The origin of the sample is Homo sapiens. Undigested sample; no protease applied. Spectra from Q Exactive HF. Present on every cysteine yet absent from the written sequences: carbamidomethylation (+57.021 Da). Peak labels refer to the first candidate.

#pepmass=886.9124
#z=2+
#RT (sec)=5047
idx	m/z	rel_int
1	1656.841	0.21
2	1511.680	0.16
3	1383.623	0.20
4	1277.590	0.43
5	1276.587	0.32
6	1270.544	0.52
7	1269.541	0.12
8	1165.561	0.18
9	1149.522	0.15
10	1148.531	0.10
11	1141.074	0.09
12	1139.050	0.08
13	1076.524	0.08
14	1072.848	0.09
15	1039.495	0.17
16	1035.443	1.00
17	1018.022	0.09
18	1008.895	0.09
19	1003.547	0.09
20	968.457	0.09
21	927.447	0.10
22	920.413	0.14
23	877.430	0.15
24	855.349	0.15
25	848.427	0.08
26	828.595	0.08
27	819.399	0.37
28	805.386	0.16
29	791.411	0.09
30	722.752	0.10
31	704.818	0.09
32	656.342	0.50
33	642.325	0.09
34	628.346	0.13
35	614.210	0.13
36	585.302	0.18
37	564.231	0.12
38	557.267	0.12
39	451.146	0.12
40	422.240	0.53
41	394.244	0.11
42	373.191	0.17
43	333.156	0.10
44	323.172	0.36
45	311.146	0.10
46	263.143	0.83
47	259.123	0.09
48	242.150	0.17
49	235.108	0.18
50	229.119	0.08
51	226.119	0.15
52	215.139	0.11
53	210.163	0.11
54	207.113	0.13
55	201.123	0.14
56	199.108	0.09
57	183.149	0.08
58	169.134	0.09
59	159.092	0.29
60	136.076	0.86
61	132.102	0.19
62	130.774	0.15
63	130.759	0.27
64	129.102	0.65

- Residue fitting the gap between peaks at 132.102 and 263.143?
  The step is 131.041; methionine (M) has residue mass 131.040 and matches it.

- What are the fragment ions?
  y1 = 132.10 | y2 = 263.14 | b2 = 235.11 | b5 = 557.27 | b6 = 656.34 | b7 = 819.40 | b9 = 1039.50 | b11 = 1269.54 | y3-18 = 373.19 | a2 = 207.11 | a6 = 628.35 | a7 = 791.41 | int PPQ = 323.17 | int PPQV = 422.24 | int GYDD = 451.15 | int PPQVY = 585.30 | int PPQVYG = 642.33 | imm Y = 136.08

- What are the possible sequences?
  {"AYPPQVYGYDDLQML": "firm"}

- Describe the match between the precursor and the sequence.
  Calculation gives m/z 886.9136, hence an error of -1.4 ppm.

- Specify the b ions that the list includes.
  b2, b5, b6, b7, b9 and b11.

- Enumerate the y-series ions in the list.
  y1 and y2.